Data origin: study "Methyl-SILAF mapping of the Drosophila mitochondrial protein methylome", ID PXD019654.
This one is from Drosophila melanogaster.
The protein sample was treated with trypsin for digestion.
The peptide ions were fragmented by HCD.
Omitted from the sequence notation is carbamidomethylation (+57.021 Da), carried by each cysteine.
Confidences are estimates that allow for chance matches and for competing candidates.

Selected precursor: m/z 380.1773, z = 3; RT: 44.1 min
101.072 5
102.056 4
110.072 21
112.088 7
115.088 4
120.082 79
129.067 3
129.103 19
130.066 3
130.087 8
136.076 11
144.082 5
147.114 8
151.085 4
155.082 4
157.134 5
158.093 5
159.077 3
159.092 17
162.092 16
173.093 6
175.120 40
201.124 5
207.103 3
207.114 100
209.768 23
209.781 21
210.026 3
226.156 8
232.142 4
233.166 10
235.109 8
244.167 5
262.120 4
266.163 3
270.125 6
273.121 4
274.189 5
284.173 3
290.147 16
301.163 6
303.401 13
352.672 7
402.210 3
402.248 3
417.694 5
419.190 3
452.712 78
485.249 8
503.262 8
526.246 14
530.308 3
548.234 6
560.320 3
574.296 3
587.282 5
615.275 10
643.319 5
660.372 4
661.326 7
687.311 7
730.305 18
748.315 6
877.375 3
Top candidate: SFAEREEDR (0.99)
Modifications: none; Monoisotopic mass: 1137.5051 Da; Mass error: +4.4 ppm; Explained intensity: 51%; Bonds covered: 7 of 8; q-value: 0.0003; Protein match: Large ribosomal subunit protein mL44 (mRpL44, Q7K141); Location: 104-112; Taxon: Drosophila melanogaster; Observed mass: 1137.510 Da; Residues the ladder does not order: A3-E4
Annotated peaks:
207.114: a2
120.082: imm F
452.712: y7++
175.120: y1
290.147: y2
526.246: y8++
235.109: b2
352.672: y5++
112.088: imm R-NH3
687.311: y5-NH3
548.234: y4
158.093: y1-NH3
102.056: imm E
273.121: y2-NH3
419.190: y3